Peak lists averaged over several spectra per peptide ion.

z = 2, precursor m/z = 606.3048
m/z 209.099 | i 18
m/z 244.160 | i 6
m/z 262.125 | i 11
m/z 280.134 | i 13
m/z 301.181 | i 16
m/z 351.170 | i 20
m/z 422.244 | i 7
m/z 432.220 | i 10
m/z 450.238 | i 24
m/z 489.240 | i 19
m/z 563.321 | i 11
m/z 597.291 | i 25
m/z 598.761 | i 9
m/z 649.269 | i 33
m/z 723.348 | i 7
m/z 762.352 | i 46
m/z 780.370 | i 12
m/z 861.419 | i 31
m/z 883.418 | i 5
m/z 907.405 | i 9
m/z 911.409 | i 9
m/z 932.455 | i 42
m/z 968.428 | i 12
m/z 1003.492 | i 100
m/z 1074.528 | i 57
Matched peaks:
- y10, 1003.492
- y11, 1074.528
- y7, 762.352
- y9, 932.455
- y6, 649.269
- y8, 861.419
- prec-H2O++, 597.291
- b5, 450.238
- b4, 351.170
- y5, 489.240
- b2, 209.099
- y3, 301.181
- b3, 280.134
- b8, 780.370
- b10, 968.428
- b6, 563.321
- b3-H2O, 262.125
- y4, 432.220
- b9, 911.409
- b7, 723.348
- a5, 422.244
- y2, 244.160
- a9, 883.418
Assignment: HAAAVLC(cam)GMGPK 0.99
Molecular formula: C51H86N16O14S2; Monoisotopic mass: 1210.5951 Da; Stretches of unproven order: P11-K12

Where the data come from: The sample originates from Zea mays. Precursor fragmentation: CID.